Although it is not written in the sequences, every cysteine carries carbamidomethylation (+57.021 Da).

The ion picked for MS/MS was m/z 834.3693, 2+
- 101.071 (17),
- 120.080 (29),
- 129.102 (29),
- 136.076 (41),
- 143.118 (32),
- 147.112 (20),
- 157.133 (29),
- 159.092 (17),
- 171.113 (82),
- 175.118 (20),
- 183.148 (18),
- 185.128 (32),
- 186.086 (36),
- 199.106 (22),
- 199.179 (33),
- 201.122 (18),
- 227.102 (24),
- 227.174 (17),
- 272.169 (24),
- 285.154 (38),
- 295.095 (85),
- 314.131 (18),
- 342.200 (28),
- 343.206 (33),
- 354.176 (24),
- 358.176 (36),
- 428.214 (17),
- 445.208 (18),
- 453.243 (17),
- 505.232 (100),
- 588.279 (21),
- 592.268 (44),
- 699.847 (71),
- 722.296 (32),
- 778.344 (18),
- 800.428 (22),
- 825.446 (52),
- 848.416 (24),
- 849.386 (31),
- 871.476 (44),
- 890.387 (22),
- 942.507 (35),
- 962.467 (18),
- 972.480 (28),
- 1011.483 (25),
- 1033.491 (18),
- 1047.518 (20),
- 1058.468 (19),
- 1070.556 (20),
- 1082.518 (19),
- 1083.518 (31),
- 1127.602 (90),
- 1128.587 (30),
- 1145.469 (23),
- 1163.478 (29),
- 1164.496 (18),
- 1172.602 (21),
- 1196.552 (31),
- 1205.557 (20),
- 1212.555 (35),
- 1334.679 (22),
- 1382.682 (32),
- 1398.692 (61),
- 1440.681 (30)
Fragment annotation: y2 +M[+15.9949]E 295.095 | y4 +PL 505.232 | y5 +S 592.268 | y6 +W 778.344 | y7 +A 849.386 | b2 +TP 199.106 | b7 722.296 | b9 +PA 890.387 | b4-H2O 445.208 | b10-H2O 1058.468 | b11-H2O 1145.469 | a2 171.113 | internal PLM[+15.9949] 358.176 | immonium Y 136.076 | immonium W 159.092
Putative peptide: TPTYGSDPAWSPLM[+15.9949]E
Match confidence: 99%
Elemental formula: C74H106N16O26S
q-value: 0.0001
Probably co-isolated: ALENLGQAASAWLAPR, 2+, precursor 834.45. Ions: y1 175.118 | b2 185.128 | y2 272.169 | y3 343.206 | b4 428.214 | y8 871.476 | y9 942.507

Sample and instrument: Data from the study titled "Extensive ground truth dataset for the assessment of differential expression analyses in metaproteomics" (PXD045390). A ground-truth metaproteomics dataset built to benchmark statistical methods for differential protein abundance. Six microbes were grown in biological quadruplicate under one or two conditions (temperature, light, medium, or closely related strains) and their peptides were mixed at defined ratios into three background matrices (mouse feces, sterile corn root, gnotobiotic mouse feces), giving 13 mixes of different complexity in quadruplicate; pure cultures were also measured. The protease here was trypsin. Measured on Orbitrap Exploris 480 (HCD).